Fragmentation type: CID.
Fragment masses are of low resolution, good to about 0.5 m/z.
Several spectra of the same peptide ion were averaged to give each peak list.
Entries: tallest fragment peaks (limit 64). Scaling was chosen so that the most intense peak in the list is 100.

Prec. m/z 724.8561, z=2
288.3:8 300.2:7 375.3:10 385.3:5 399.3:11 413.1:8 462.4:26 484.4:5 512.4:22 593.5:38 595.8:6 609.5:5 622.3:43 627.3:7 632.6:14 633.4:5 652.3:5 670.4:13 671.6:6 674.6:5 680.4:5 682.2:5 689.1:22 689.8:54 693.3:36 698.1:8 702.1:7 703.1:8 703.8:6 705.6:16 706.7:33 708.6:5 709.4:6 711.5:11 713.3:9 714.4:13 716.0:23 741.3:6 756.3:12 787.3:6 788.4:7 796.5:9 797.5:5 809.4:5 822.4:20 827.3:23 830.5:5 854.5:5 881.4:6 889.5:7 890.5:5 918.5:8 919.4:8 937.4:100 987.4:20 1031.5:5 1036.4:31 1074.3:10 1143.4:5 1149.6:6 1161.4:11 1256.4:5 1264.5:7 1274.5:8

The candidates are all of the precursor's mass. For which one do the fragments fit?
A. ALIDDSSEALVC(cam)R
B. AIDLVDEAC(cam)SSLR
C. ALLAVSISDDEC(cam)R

Which one? B, AIDLVDEAC(cam)SSLR.

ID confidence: 99%
Labelled peaks: 937.4 = y(8), 689.8 = y(12)²⁺, 622.3 = y(5), 693.3 = y(6), 1036.4 = y(9), 462.4 = y(4), 827.3 = b(8), 716.0 = precursor-H2O²⁺, 512.4 = b(5), 987.4 = b(9), 822.4 = y(7), 756.3 = b(7), 1161.4 = b(11), 375.3 = y(3), 1074.3 = b(10), 413.1 = b(4), 1274.5 = b(12), 288.3 = y(2), 300.2 = b(3), 627.3 = b(6), 1264.5 = y(11), 1149.6 = y(10), 484.4 = a(5), 385.3 = a(4), 1143.4 = b(11)-H2O, 809.4 = b(8)-H2O